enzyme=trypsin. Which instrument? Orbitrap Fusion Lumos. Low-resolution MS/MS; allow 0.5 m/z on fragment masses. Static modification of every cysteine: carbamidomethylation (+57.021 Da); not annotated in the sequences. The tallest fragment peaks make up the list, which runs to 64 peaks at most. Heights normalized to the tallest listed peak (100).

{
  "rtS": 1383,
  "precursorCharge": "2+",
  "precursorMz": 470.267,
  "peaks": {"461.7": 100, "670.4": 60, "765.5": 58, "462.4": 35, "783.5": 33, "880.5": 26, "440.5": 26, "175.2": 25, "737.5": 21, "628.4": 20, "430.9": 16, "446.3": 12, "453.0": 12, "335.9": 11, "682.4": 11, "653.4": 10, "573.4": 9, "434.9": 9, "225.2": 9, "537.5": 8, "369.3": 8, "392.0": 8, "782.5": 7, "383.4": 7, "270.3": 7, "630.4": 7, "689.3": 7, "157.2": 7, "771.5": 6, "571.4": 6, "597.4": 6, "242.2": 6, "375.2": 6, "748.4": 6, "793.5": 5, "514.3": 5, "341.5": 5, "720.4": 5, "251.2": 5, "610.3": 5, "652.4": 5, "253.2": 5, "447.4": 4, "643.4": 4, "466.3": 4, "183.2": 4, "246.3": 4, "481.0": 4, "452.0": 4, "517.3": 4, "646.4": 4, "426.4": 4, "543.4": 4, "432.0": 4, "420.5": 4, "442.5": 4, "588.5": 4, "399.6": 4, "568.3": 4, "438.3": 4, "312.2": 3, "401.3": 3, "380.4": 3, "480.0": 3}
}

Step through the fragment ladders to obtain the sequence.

From precursor m/z 470.267 and charge 2+, the neutral mass comes to 938.519 Da.

We read the y series from the C-terminus, starting from water plus a proton (19.018):
y1 175.2: +156.2 = R
y2 312.2: +137.0 = H
y3 369.3: +57.1 = G
y5 573.4: +204.1 = a gap that could be F + G, or G + M(+15.99)
y6 670.4: +97.0 = P
y7 783.5: +113.1 = L/I
Delta mass, final y ion to intact peptide (MH+): 156.0 = R

Beginning at a proton (1.007), read the b ions from the N-terminus:
b2 270.3: +269.3 = a gap that could be L/I + R
b(n) 571.4: +301.1 = a gap that could be D + W
b(n) 628.4: +57.0 = G
b(n) 765.5: +137.1 = H
From the last b ion up to MH+ less water: 156.0 = R

Result: RLP(204.1 Da)GHR, incomplete where a mass is shown. L is written for L/I.

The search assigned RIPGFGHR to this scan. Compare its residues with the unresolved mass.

GF accounts for the 204.1 gap (calc. 204.090).
Calculated mass 938.520 Da; observed 938.519 Da.

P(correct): 0.98
Peak identities: 157.2 is y1-H2O, 175.2 is y1, 242.2 is a2, 253.2 is b2-NH3, 270.3 is b2, 312.2 is y2, 335.9 is y6++, 369.3 is y3, 461.7 is prec-H2O++, 543.4 is a5, 571.4 is b5, 573.4 is y5, 610.3 is b6-H2O, 628.4 is b6, 652.4 is y6-H2O, 653.4 is y6-NH3, 670.4 is y6, 737.5 is a7, 748.4 is b7-NH3, 765.5 is b7, 783.5 is y7